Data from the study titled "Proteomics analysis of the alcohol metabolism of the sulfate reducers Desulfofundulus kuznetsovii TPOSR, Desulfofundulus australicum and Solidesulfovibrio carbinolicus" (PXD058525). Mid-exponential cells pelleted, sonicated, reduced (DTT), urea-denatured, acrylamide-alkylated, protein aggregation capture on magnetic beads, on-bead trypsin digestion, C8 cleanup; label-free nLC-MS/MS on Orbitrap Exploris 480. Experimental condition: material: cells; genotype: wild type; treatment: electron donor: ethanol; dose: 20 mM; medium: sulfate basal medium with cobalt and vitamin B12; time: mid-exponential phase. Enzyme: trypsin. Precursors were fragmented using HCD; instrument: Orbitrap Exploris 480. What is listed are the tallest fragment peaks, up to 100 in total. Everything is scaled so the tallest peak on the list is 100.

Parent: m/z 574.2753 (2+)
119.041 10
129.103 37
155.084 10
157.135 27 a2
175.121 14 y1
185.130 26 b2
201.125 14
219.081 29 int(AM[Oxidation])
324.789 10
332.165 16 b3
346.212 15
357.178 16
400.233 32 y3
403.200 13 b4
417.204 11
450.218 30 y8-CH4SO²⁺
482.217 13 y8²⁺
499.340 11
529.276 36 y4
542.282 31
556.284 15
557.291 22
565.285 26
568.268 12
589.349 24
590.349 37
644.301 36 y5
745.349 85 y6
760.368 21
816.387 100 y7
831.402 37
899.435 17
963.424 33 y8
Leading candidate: LAM[Oxidation]ATDEPQR
How sure: 0.99
Modified residues: oxidation on M3 | Calculated mass: 1146.5339 Da | Precursor mass error: +1.8 ppm | Intensity explained: 57% | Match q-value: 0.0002 | Protein: DNA-directed RNA polymerase subunit alpha (rpoA, A0A4P6HMG9) | Location: 101-110